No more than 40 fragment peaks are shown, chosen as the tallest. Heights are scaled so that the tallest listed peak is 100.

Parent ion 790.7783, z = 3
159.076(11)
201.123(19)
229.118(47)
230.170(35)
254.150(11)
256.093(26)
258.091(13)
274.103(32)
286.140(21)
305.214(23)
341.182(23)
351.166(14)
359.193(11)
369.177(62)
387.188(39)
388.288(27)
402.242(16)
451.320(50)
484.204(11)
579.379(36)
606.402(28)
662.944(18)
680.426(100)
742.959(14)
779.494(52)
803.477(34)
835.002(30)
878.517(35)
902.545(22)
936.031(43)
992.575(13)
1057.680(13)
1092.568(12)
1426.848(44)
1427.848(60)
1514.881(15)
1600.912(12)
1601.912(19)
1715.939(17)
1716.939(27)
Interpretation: IDGTIDSSPC[Carbamidomethyl]LK[TMTpro]VTQK[TMTpro], near certain
Modified residues: carbamidomethylation on C10, a TMTpro tag on K12 and a TMTpro tag on K16 | Cleavages seen: 13 of 15 | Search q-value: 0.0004 | From protein: Ryanodine receptor 2 (Ryr2, E9Q401) | Residues: 1273-1288 | Observed mass: 2369.313 Da
What each peak is:
m/z 159.076: internal GT
m/z 201.123: a2
m/z 229.118: b2
m/z 256.093: internal DGT-H2O
m/z 258.091: internal PC[Carbamidomethyl]
m/z 274.103: internal DGT
m/z 286.140: b3
m/z 305.214: tag ion
m/z 359.193: a4
m/z 369.177: b4-H2O
m/z 387.188: b4
m/z 451.320: y1
m/z 579.379: y2
m/z 606.402: y5++
m/z 662.944: y6++
m/z 680.426: y3
m/z 742.959: y7++
m/z 779.494: y4
m/z 803.477: internal PC[Carbamidomethyl]LK[TMTpro]
m/z 835.002: y9++
m/z 878.517: y10++
m/z 902.545: internal PC[Carbamidomethyl]LK[TMTpro]V
m/z 936.031: y11++
m/z 992.575: y12++

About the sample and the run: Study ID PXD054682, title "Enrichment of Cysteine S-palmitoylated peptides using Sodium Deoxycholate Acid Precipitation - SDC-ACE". Species in the dataset: Acyrthosiphon pisum and Mus musculus. Conditions of this sample: material: tissue membrane protein fraction (pooled TMT mix of six tissues); tmt channels: kidney, heart, brain, liver, brown adipose tissue, white adipose tissue (2 replicates each), tissue mixture; extract: SDC-ACE enriched de-palmitoylated peptides; method: TMTpro labelling, high pH RP fractionation, Orbitrap Exploris 480, HCD; fraction: high pH fraction 05. Enzymatic digestion was performed using trypsin. Dissociation method: HCD.